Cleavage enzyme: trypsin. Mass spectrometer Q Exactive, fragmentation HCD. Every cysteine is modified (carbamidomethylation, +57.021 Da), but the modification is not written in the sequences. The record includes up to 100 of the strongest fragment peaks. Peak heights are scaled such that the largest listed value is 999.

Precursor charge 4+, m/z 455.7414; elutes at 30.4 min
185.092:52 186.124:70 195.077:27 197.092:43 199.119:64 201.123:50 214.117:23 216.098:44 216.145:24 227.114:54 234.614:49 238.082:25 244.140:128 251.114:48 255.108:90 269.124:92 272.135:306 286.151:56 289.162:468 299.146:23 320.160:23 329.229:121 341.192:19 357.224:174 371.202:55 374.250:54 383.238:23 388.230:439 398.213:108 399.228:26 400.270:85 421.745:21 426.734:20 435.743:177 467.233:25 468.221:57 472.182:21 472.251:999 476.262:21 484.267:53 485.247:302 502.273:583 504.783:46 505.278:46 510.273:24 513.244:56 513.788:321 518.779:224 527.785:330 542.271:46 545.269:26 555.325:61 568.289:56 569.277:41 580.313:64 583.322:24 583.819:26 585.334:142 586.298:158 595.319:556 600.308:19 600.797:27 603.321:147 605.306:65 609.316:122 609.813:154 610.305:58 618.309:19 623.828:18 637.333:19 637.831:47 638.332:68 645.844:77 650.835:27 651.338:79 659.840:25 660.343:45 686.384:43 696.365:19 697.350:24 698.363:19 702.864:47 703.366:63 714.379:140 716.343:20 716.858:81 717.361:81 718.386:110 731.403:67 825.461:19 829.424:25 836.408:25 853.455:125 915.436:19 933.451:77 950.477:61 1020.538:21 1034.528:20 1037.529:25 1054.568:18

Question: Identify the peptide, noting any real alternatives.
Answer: RSLDIERPSYTNVNR
Probability: 0.99
Alternative assignments: n/a

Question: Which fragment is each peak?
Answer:
internal-PS: 185.092
internal-NV-CO: 186.124
internal-SL: 201.123
internal-NV: 214.117
internal-TN: 216.098
a2: 216.145
b2-NH3: 227.114
b2: 244.140
y2-NH3: 272.135
internal-ER: 286.151
y2: 289.162
a3: 329.229
internal-RPS: 341.192
b3: 357.224
y3-NH3: 371.202
y3: 388.230
b7-H2O 2+: 426.734
b7 2+: 435.743
b4: 472.251
b8 2+: 484.267
y4-NH3: 485.247
y4: 502.273
b9-H2O 2+: 518.779
b9 2+: 527.785
y9-NH3 2+: 545.269
b5: 585.334
y5-NH3: 586.298
b10-H2O 2+: 600.308
y5: 603.321
b10 2+: 609.316
b10 2+ isotope: 609.813
y10 2+: 618.309
b11-H2O 2+: 650.835
b11 2+: 659.840
a6: 686.384
b6-H2O: 696.365
b6-NH3: 697.350
b6: 714.379
b12 2+: 716.858
b12 2+ isotope: 717.361
b7-NH3: 853.455
y8-NH3: 933.451
y8: 950.477
b9-NH3: 1037.529
b9: 1054.568

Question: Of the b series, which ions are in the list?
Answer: b2, b3, b4, b5, b6, b7, b8, b9, b10, b11 and b12.

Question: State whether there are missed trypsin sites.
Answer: 1 altogether: after R1.